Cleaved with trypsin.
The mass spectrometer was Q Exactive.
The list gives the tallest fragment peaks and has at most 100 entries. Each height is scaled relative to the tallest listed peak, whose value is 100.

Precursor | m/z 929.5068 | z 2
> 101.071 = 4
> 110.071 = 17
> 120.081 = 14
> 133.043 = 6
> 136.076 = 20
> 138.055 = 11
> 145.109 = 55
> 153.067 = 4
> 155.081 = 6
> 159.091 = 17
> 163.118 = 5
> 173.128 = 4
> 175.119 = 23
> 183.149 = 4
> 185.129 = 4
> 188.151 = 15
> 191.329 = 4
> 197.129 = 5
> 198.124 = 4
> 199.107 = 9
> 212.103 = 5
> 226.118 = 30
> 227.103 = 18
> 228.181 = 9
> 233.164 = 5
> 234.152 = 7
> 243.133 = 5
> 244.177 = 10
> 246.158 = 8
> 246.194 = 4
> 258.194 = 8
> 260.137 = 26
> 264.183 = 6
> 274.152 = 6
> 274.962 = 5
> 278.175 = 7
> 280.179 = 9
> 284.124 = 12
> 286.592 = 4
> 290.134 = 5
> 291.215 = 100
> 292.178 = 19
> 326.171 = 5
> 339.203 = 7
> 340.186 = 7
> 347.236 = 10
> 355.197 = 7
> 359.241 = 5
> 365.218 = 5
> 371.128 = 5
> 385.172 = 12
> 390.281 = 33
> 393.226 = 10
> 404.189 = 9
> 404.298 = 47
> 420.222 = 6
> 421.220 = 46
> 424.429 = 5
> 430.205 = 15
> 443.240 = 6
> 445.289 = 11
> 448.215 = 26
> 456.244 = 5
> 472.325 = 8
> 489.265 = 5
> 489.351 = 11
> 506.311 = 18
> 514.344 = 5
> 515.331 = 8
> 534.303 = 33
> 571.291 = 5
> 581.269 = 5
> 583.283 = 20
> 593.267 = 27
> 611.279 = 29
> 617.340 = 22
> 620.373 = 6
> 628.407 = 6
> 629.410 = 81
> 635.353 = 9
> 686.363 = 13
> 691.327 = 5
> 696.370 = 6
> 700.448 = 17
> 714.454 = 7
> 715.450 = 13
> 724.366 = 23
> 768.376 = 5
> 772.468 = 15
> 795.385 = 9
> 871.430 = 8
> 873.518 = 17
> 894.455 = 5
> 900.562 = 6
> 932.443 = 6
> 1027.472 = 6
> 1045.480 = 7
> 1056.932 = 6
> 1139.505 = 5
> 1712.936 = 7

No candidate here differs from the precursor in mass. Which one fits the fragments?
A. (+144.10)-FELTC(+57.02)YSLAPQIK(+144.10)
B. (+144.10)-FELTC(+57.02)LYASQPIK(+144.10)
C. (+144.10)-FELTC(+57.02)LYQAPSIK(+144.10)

Selected: A, (+144.10)-FELTC(+57.02)YSLAPQIK(+144.10).

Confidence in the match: near certain
Matched peaks: Q immonium (101.071); F immonium (120.081); C(cam) immonium (133.043); Y immonium (136.076); tag ion (145.109); a1 (264.183); y1 (291.215); b1 (292.178); internal-PQI (339.203); a2 (393.226); y2 (404.298); b2 (421.220); a3 (506.311); y3-18 (514.344); y3-17 (515.331); b3 (534.303); b4-18 (617.340); y4 (629.410); b4 (635.353); y5 (700.448); b5 (795.385); y7 (900.562); b7-18 (1027.472); b7 (1045.480)